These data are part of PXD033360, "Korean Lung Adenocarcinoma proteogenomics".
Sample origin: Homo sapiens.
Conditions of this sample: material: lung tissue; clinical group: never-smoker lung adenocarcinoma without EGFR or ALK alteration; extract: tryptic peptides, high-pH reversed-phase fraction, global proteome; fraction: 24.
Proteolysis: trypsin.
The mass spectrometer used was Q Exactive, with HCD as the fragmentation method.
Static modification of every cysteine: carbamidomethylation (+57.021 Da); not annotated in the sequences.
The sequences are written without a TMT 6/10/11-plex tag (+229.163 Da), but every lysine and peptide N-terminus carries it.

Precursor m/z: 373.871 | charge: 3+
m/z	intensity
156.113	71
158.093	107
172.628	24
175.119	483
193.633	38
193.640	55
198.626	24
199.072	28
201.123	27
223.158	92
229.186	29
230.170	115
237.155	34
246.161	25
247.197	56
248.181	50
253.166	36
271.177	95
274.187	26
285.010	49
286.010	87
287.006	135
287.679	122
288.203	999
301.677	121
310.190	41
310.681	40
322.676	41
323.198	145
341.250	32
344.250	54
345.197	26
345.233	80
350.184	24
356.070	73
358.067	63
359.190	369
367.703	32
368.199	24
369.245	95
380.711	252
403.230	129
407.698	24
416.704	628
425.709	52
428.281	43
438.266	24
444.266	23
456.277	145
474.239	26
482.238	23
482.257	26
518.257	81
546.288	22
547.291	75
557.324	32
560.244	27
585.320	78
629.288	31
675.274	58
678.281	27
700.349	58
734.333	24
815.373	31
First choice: RSEDDLR, probability 99%
Modifications: only the fixed ones | Elemental formula: C42[13C]4H79N14[15N]O17 | Theoretical neutral mass: 1118.5883 Da | Explained intensity: 61% | Taxon: Homo sapiens
Matched peaks: [(158.093, "y1-NH3"), (175.119, "y1"), (193.640, "b1^2+"), (230.170, "cleaved tag"), (237.155, "b2^2+"), (271.177, "y2-NH3"), (288.203, "y2"), (301.677, "b3^2+"), (350.184, "b4-H2O^2+"), (359.190, "b4^2+"), (368.199, "precursor-NH3^3+"), (403.230, "y3"), (407.698, "b5-H2O^2+"), (416.704, "b5^2+"), (456.277, "b2-NH3"), (518.257, "y4"), (585.320, "b3-NH3"), (629.288, "y5-H2O"), (700.349, "b4-NH3"), (734.333, "y6"), (815.373, "b5-NH3")]